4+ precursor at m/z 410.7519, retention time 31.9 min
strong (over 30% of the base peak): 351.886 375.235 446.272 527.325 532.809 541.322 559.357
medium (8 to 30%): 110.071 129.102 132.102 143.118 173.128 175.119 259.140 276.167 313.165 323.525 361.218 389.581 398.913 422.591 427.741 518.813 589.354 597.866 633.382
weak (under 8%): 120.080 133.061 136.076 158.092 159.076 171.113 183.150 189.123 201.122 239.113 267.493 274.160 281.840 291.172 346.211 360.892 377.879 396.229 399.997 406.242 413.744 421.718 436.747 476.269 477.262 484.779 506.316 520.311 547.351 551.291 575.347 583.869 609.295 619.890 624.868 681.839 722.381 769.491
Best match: ARYRPRAPIIAVTR
Probability correct: 99%
Modifications: none | Share of listed intensity explained: 61% | Cleavages seen: 9 of 13 | Species: Homo sapiens | Precursor neutral mass: 1638.978 Da
Ions assigned: 136.08 (immonium Y), 143.12 (int AV-CO), 158.09 (y1-NH3), 171.11 (int AV), 173.13 (int VT-CO), 175.12 (y1), 201.12 (int VT), 259.14 (y2-NH3), 267.49 (b6^3), 274.16 (b4^2), 276.17 (y2), 291.17 (b7^3), 323.53 (b8^3), 361.22 (b9^3), 375.24 (y3), 398.91 (b10^3), 422.59 (b11^3), 427.74 (b7-NH3^2), 446.27 (y4), 476.27 (b8-NH3^2), 484.78 (b8^2), 532.81 (b9-NH3^2), 541.32 (b9^2), 547.35 (y10^2), 559.36 (y5), 589.35 (b10-NH3^2), 597.87 (b10^2), 624.87 (b11-NH3^2), 633.38 (b11^2), 769.49 (y7)

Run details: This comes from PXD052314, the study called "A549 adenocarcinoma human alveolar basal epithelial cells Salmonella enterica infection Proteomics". The study covers Escherichia coli and Homo sapiens. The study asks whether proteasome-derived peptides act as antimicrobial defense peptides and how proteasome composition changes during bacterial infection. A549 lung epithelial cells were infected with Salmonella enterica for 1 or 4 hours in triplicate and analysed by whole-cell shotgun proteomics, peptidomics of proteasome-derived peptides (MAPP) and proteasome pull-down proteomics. Conditions of this sample: strain: A549; material: cells. No enzymatic digestion preceded the measurement of these peptides. Fragment spectra were generated by HCD and measured on Orbitrap Exploris 480.